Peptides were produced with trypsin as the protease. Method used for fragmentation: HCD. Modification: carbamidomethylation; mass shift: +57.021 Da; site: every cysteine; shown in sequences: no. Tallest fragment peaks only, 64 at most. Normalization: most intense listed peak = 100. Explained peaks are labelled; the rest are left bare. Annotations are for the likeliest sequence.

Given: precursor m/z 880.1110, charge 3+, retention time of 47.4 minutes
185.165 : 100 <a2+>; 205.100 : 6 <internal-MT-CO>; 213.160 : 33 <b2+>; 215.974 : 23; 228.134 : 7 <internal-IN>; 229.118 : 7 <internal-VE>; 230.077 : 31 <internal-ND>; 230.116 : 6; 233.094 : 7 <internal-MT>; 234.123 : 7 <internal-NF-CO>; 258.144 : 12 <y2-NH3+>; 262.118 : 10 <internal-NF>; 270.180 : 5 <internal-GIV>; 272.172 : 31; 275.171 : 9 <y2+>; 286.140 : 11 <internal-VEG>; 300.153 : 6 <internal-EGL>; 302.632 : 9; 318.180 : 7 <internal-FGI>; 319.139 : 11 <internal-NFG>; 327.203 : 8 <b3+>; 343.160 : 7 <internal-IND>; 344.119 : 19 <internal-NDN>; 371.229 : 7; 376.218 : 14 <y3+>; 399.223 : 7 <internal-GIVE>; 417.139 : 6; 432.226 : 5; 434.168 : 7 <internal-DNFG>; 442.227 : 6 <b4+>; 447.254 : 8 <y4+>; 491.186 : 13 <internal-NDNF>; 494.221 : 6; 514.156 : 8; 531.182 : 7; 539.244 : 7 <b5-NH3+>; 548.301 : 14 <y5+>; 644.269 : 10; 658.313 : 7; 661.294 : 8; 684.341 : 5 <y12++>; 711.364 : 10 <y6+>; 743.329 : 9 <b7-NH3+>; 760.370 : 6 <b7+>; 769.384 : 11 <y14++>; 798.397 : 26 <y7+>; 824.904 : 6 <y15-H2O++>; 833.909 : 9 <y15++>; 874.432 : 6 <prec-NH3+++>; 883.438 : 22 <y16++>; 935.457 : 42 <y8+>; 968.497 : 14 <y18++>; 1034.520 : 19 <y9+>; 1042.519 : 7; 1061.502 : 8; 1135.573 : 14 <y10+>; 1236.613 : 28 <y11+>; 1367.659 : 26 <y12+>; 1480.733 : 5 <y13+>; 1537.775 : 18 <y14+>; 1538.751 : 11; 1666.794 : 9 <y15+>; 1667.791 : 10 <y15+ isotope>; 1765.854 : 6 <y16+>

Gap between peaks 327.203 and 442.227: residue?
Measured gap 115.024 versus residue mass 115.027: a match to aspartate (D).

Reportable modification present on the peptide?
No modifications to list.

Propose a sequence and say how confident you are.
VINDNFGIVEGLMTTVHSYTATQK 0.99

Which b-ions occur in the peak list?
b2, b3, b4 and b7.